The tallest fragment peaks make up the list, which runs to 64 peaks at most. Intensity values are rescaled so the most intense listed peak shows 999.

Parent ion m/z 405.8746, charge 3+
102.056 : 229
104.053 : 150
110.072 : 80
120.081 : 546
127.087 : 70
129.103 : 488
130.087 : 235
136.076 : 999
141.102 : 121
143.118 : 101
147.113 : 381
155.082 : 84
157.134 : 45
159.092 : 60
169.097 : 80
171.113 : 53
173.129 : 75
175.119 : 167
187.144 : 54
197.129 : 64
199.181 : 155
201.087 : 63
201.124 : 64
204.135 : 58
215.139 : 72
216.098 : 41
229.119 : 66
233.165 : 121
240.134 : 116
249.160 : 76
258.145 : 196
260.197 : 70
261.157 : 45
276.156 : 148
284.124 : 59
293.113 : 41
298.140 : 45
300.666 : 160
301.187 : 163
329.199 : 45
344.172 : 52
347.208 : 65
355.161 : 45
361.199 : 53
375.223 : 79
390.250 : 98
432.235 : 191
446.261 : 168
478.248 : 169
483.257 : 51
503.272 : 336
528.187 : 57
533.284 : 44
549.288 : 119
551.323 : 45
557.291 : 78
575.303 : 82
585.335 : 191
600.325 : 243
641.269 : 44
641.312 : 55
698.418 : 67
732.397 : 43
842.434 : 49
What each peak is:
102.06  immonium E
104.05  immonium M
120.08  immonium F
129.10  y1-H2O
130.09  y1-NH3
136.08  immonium Y
143.12  internal AV-CO
147.11  y1
171.11  internal AV
201.09  internal EA
201.12  internal VE-CO
229.12  internal VE
258.15  y2-H2O
276.16  y2
293.11  internal YE
329.20  b3-H2O
347.21  b3
375.22  y3
446.26  y4
478.25  b4
557.29  y5-H2O
575.30  y5
641.31  b5
Best hit: KAFMYEAVEK (confidence 0.99)
Elemental formula: C56H86N12O16S
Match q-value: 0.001
Protein: Reticulocalbin-3 (LOC116294963, A0A6P8HSW0)

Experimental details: Sample from Actinia fragacea. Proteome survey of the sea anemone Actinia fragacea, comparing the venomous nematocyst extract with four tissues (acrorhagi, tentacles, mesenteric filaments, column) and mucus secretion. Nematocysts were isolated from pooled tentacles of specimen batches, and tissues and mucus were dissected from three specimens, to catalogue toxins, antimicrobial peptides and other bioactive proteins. Recorded for this sample: extract: SDT buffer protein extract, trypsin digest. The enzyme used for digestion was trypsin. Data were collected with HCD fragmentation on Q Exactive HF.